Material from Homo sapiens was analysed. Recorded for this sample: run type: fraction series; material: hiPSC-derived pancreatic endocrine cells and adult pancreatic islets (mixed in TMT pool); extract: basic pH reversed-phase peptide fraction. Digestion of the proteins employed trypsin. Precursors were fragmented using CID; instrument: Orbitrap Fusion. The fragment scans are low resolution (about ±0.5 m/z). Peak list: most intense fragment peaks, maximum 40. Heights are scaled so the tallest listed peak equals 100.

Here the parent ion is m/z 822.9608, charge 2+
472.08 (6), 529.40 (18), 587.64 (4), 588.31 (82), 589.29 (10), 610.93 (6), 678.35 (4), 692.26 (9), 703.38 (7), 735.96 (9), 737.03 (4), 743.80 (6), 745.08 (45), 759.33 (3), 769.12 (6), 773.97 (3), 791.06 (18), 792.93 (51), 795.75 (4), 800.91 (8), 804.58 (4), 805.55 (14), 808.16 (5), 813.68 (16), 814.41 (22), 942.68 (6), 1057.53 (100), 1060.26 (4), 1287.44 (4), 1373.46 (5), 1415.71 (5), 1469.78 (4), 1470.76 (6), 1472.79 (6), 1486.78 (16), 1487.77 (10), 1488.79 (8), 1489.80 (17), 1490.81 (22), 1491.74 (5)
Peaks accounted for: [(1057.53, "b6"), (588.31, "y4"), (529.40, "b6++"), (813.68, "prec-H2O++"), (589.29, "y4 isotope"), (735.96, "b9++"), (692.26, "b8++"), (703.38, "y5"), (942.68, "b5"), (610.93, "b7++"), (1470.76, "b9"), (587.64, "y7++")]
Top candidate: [TMT6plex]-GANLK[TMT6plex]DYYSR (99%)
Formula: C68[13C]8H119N17[15N]2O21
Error: +2.0 ppm
Matched intensity: 47%
Source protein: ATP-dependent RNA helicase A (DHX9, Q08211)
Location: 142-151
Organism: Homo sapiens
Neutral mass: 1643.907 Da